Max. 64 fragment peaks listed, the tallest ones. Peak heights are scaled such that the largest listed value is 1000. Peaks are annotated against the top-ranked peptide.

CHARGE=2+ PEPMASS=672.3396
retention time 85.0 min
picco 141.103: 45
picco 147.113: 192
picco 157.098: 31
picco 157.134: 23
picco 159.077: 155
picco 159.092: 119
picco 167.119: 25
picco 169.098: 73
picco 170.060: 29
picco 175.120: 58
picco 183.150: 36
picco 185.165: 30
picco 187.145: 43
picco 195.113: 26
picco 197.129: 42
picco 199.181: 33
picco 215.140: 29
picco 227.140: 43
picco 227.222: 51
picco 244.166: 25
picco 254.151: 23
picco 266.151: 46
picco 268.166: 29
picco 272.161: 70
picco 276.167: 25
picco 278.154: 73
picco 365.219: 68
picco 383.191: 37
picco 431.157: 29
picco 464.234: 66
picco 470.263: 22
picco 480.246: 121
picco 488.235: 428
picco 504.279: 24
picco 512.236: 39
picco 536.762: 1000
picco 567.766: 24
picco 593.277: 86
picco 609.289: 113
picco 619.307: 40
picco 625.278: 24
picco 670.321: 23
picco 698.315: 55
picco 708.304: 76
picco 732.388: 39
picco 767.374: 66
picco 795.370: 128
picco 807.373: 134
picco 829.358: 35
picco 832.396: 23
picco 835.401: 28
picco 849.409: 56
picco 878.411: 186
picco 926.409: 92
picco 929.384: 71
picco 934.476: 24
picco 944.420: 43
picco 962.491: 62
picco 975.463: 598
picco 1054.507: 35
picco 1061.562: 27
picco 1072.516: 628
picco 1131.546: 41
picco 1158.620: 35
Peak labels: int PA-CO 141.103, y1 147.113, b2 159.077, Imm-W 159.092, int PP-CO 167.119, int PA 169.098, int PP 195.113, a3 244.166, b3-H2O 254.151, int PPA 266.151, int PAV 268.166, b3 272.161, y2 278.154, int PPAV 365.219, int PAVD 383.191, int DEW 431.157, y3 464.234, int PPAVD 480.246, y8²⁺ 488.235, int PAVDE 512.236, y9²⁺ 536.762, y4 593.277, int PPAVDE 609.289, int PAVDEW 698.315, y5 708.304, y6 807.373, y7 878.411, y8 975.463, y9-H2O 1054.507, y9 1072.516
Hits: {"SAIPPAVDEWMK": "high"}
PTMs: none; Molecular formula: C61H94N14O18S; Calculated mass: 1342.6591 Da; Precursor mass error: +4.1 ppm; Explained intensity: 77%; Bonds covered: 10 of 11; Protein: MICOS complex subunit MIC13 (micos13, Q1LUK1); Position in protein: 46-57; Species: Danio rerio; Precursor neutral mass: 1342.665 Da

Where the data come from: Sample: Danio rerio. The protein sample was treated with trypsin for digestion. The method of fragmentation was HCD.